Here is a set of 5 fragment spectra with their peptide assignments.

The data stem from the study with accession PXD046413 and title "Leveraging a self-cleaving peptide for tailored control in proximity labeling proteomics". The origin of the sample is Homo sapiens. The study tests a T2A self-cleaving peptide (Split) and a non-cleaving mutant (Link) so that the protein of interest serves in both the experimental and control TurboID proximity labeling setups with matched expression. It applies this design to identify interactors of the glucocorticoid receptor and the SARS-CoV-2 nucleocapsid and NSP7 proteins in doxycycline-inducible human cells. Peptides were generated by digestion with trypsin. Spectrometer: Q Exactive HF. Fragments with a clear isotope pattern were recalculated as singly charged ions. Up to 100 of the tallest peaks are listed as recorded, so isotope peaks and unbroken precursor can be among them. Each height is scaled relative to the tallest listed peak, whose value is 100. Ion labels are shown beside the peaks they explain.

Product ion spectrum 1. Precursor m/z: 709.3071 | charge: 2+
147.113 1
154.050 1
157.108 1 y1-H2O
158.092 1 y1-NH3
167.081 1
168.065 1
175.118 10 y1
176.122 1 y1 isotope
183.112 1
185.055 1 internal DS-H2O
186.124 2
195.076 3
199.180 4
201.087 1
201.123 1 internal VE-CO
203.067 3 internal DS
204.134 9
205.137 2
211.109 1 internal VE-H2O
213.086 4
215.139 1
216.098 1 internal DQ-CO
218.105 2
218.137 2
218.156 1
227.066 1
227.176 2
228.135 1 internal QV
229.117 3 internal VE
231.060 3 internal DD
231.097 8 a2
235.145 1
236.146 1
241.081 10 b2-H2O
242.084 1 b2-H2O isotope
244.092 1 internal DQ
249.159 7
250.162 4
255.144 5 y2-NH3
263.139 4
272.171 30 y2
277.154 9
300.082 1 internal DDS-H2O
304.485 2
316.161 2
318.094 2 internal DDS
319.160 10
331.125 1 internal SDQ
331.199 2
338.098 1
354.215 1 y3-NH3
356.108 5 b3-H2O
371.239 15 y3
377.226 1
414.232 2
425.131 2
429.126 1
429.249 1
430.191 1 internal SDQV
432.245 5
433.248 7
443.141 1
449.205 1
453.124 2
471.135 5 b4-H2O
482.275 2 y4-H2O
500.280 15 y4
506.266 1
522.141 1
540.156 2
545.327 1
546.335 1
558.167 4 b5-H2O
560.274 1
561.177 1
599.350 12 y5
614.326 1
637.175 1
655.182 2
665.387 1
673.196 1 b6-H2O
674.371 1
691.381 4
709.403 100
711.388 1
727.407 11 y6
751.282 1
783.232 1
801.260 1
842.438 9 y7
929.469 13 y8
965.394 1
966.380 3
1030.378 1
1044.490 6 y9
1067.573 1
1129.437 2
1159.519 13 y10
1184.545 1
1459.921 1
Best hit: EEDDSDQVEVPR (almost certain, 99%)
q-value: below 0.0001; Protein's organism: Homo sapiens

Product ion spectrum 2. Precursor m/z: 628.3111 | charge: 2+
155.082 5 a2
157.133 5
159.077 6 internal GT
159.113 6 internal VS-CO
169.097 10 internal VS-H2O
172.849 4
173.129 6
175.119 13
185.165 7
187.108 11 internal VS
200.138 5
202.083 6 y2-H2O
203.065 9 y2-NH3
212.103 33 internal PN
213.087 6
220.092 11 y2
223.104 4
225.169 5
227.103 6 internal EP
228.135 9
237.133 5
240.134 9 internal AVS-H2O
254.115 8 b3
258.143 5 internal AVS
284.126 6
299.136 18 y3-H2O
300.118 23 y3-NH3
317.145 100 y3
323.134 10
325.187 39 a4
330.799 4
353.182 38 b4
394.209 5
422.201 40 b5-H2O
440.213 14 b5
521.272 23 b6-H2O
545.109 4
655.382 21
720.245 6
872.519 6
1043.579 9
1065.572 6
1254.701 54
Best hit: [Gln->pyro-Glu]-QAAVSVLGTEPNS (highly likely, 90%)
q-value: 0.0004; Protein's organism: Homo sapiens

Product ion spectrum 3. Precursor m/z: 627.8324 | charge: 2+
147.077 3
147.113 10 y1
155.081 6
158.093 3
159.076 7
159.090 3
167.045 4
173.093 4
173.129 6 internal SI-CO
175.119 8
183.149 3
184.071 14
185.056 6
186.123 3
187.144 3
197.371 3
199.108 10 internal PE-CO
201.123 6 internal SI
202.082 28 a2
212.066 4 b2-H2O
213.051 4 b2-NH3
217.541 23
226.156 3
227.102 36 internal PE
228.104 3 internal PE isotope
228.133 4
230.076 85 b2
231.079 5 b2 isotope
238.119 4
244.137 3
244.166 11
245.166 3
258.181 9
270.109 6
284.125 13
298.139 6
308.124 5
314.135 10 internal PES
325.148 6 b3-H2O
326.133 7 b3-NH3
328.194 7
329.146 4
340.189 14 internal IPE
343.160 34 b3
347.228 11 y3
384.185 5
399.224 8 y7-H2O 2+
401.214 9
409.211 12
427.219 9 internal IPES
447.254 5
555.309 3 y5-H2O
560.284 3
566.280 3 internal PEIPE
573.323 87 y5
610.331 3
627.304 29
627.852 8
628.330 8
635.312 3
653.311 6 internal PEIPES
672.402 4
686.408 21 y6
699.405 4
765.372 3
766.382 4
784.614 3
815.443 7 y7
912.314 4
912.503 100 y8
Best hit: NDIPEIPESIK (almost certain, 99%)
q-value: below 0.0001; Protein's organism: Homo sapiens

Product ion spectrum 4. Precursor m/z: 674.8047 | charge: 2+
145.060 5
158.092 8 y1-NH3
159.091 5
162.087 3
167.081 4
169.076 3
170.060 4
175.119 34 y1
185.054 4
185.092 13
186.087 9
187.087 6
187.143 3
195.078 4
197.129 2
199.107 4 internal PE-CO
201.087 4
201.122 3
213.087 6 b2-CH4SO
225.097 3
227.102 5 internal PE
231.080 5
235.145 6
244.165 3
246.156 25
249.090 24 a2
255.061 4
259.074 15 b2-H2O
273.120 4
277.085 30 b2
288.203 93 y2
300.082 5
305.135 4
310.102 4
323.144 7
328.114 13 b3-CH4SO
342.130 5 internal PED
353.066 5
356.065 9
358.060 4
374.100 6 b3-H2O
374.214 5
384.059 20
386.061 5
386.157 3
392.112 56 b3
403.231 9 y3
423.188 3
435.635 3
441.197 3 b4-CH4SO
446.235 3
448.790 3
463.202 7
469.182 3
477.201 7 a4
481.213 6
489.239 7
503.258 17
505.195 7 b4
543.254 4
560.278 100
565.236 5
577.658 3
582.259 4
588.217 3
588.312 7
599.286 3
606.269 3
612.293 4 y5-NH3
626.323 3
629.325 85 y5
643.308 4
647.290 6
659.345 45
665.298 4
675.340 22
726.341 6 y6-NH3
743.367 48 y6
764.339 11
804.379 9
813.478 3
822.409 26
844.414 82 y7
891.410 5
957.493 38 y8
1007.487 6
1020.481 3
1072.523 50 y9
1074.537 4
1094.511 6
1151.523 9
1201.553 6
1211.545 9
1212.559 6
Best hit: M[Oxidation]EDLTNPEDIR (almost certain, 99%)
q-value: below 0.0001; Protein's organism: Homo sapiens

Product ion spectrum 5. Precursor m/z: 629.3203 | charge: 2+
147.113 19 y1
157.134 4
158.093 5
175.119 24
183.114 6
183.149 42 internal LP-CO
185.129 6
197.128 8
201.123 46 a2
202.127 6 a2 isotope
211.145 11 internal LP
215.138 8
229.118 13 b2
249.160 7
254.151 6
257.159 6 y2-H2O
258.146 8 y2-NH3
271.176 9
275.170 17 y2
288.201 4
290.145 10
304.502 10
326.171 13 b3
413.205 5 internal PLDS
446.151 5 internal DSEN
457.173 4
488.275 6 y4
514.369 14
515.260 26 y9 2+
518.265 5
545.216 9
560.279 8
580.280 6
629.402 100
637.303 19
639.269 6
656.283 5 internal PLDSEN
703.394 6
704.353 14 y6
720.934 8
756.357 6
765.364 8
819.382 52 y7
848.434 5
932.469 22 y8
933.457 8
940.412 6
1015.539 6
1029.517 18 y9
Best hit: DLPLDSENVQK (almost certain, 99%)
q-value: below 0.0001; Protein's organism: Homo sapiens